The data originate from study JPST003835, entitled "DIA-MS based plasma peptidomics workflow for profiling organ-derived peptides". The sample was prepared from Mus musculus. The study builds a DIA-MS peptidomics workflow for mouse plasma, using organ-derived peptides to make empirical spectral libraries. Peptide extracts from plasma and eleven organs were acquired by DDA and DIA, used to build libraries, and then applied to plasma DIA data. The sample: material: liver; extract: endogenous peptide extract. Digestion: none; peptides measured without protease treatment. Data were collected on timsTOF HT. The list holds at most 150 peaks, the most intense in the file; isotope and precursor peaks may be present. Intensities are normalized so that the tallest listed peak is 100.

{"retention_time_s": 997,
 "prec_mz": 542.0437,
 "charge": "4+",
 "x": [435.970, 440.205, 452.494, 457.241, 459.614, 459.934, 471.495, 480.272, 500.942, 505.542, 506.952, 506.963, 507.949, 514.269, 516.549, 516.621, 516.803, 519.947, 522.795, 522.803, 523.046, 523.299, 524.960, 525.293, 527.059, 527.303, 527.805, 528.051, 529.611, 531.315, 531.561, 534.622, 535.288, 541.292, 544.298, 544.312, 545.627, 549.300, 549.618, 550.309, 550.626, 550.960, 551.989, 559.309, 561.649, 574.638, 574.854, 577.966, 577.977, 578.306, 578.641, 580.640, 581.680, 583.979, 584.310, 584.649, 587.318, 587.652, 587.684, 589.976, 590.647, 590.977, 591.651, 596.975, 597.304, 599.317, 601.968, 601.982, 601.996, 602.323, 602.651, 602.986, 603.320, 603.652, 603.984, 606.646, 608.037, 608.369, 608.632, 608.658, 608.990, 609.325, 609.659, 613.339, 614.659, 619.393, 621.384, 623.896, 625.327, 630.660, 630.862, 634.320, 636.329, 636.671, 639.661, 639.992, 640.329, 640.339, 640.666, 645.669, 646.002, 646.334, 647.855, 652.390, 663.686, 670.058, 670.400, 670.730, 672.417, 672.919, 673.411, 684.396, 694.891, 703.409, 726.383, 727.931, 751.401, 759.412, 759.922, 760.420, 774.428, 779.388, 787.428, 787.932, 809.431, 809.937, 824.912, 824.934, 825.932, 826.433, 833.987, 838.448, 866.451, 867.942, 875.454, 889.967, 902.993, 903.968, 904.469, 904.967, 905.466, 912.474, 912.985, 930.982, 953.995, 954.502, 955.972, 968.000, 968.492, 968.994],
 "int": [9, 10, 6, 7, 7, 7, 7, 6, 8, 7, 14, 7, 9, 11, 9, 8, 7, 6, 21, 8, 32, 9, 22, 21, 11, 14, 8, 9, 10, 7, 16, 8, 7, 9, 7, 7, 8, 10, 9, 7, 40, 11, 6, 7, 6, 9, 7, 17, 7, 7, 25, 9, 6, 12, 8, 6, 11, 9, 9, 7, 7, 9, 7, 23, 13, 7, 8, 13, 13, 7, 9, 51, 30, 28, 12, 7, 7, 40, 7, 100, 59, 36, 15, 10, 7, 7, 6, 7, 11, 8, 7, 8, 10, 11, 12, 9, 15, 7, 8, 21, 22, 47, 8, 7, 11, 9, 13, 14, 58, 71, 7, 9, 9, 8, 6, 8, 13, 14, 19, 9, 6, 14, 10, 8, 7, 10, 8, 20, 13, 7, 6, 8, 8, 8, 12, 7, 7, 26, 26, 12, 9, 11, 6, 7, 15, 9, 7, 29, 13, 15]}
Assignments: b5 = 613.339, b10²⁺ = 630.862, b11²⁺ = 694.891, b12²⁺ = 759.412, b13²⁺ = 824.934, b14²⁺ = 875.454, b14³⁺ = 583.979, b15²⁺ = 903.968, b15³⁺ = 602.986, b16²⁺ = 968.000, b16³⁺ = 645.669, b14-H2O²⁺ = 866.451, b14³⁺+i = 584.310, b14³⁺+2i = 584.649, b15³⁺+i = 603.320, b15³⁺+2i = 603.652, b15³⁺+3i = 603.984, b16³⁺+i = 646.002, b16³⁺+2i = 646.334, b15²⁺+i = 904.469, b15²⁺+2i = 904.967, b15²⁺+3i = 905.466
Peptide candidates: {"RKAQEVTRKYQEMTGQVL": "90%"}
Chemical formula: C92H157N29O29S
Monoisotopic mass: 2164.1423 Da
Share of listed intensity explained: 21%
Backbone bonds with an ion: 8 of 17
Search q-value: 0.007
Protein's organism: Mus musculus
Neutral mass: 2164.146 Da
Order not fixed by the main ion series: R1-E5, V6-Y10, V17-L18